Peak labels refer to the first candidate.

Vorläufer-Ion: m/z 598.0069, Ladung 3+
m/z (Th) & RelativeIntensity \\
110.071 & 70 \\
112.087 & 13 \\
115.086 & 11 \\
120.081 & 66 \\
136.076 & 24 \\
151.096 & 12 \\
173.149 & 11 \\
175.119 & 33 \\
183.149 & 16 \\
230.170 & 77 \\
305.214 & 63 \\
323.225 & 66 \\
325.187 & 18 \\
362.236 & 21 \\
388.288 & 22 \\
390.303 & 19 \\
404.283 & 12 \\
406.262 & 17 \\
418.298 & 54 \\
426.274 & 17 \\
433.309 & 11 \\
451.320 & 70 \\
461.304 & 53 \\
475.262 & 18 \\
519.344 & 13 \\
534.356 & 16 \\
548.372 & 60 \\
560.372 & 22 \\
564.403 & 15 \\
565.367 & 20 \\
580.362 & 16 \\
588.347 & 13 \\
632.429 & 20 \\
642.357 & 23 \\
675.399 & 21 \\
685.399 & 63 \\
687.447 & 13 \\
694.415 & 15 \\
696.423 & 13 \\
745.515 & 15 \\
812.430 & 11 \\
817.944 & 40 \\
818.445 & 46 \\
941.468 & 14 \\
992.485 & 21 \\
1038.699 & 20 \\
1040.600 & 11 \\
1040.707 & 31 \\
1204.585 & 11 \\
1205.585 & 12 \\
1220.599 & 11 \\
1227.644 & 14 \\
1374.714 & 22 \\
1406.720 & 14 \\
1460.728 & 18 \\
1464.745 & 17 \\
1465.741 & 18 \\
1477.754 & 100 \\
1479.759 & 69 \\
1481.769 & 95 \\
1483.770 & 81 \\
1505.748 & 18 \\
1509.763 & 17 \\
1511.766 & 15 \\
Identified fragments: y1 451.320, F immonium 120.081, intact tag 305.214, y2 548.372, b1 418.298, y8 1374.714, b2 565.367, a1 390.303, y4++ 426.274, b5 941.468, y7 1227.644, R-NH3 immonium 112.087, y3-NH3 687.447, b4 812.430, y1-H2O 433.309
Sequence: (tmtpro)-LFC(cam)SEFRPK(tmtpro) (confidence 0.99)
Mods: a TMTpro tag on the N-terminus, carbamidomethylation on C3 and a TMTpro tag on K9
Calculated mass: 1790.9999 Da
Mass error: -0.5 ppm
Share of listed intensity explained: 25%
Bonds covered: 6 of 8
Neutral mass: 1790.999 Da

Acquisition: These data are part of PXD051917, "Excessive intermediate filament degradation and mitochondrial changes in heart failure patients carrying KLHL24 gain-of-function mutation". The sample originates from Homo sapiens. Digestion of the proteins employed trypsin. Precursors were fragmented using HCD; instrument: Orbitrap Exploris 480.